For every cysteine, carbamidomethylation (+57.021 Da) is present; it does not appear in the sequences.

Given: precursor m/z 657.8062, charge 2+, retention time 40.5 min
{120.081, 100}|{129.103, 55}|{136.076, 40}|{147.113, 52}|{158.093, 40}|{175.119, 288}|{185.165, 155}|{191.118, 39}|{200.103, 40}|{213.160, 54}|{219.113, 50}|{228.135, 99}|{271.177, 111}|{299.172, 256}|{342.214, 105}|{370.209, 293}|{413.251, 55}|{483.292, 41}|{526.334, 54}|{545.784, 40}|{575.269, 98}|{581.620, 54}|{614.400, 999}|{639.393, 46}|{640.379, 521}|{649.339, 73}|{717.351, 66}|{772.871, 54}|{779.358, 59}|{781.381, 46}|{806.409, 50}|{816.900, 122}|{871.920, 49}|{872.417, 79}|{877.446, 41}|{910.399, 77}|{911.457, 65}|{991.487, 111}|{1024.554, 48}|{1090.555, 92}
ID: FASVMGFPSDEK (prob. 85%)
Mods: none; Precursor error: +1.3 ppm; Matched intensity: 11%; From protein: Glutathione S-transferase F9 (GSTF9, O80852); Precursor neutral mass: 1313.598 Da; Stretches of unproven order: F1-A2, S3-V4, G6-F7, P8-E11
Peak annotations:
120.08	immonium F
129.10	y1-H2O
147.11	y1
191.12	a2
219.11	b2
575.27	y5
779.36	y7
910.40	y8

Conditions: Sample organism: Arabidopsis thaliana. The digest was prepared with trypsin. The spectra come from Orbitrap Fusion Lumos, and fragmentation was by HCD.